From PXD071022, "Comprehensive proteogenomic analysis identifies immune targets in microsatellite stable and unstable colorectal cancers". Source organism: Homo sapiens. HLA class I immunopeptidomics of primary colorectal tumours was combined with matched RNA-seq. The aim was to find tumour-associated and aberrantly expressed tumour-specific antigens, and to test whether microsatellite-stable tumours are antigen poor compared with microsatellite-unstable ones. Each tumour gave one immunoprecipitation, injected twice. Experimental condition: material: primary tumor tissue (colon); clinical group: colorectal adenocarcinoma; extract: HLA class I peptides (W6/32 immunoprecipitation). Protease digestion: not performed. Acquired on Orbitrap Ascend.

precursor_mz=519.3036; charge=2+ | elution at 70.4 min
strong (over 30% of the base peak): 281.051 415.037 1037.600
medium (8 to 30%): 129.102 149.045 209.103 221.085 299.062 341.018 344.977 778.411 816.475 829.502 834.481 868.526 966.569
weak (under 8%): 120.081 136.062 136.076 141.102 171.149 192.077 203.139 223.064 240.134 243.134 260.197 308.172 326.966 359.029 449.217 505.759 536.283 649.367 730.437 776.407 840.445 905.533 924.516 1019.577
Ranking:
  AHVDLIEKL (99%)
Mods: none; Calculated monoisotopic mass: 1036.5917 Da; Source protein: DNA-directed RNA polymerases I, II, and III subunit RPABC5 (POLR2L, P62875); Position in protein: 51-59; Protein's organism: Homo sapiens; Observed mass: 1036.593 Da
Ion assignments:
260.197,y2
730.437,y6
829.502,y7
966.569,y8
209.103,b2
308.172,b3
536.283,b5
649.367,b6
778.411,b7
1037.600,p